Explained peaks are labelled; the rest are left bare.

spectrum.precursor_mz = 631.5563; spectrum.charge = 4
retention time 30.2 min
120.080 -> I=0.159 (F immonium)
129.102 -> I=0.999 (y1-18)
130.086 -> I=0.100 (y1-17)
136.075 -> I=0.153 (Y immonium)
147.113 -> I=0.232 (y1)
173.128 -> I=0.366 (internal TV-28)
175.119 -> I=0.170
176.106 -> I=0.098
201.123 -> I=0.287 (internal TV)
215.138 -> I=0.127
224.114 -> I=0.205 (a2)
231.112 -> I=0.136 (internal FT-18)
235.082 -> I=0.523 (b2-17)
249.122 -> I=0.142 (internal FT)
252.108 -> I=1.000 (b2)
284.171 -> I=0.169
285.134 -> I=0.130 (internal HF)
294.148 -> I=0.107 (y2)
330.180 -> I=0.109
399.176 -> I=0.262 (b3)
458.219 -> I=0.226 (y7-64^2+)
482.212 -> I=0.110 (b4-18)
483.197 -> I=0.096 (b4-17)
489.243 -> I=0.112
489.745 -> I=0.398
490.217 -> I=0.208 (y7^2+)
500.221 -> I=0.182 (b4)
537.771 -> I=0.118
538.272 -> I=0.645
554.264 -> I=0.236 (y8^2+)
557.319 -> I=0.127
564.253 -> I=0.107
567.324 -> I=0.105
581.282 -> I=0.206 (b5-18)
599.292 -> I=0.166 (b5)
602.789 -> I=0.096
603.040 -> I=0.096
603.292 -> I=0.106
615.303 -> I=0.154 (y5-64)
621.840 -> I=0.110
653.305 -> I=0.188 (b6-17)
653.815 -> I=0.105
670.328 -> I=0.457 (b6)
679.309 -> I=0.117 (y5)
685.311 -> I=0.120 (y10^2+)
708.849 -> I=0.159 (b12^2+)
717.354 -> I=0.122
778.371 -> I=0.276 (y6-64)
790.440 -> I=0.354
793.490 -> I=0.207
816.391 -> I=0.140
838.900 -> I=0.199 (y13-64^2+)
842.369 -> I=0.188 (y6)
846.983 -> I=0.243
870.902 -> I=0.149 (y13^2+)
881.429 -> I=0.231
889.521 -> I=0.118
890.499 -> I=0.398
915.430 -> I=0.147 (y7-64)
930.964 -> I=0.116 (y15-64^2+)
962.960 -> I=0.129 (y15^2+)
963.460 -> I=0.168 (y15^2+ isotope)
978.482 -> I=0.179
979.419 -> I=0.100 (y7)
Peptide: NHFTVALNEKFDKHYEQQM[+15.9949]K
ID confidence: firm, 99%
Modifications: oxidation on M19
Elemental formula: C112H167N31O34S
Calculated monoisotopic mass: 2522.2012 Da
Share of listed intensity explained: 65%
From protein: Sulfotransferase 1E1 (SULT1E1, P49888)
Organism: Homo sapiens
Observed mass: 2522.196 Da

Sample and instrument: The sample was taken from Homo sapiens. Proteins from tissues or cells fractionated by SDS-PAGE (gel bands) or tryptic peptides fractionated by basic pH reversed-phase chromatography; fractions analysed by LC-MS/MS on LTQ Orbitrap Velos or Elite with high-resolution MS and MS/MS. Sample details: clinical group: histologically normal; time: fetal; material: testis; extract: basic reversed-phase peptide fractionation; method: basic reversed-phase fractionation, LTQ Orbitrap Elite; fraction: 08. The sample was digested using trypsin. Note that fragmentation was by HCD.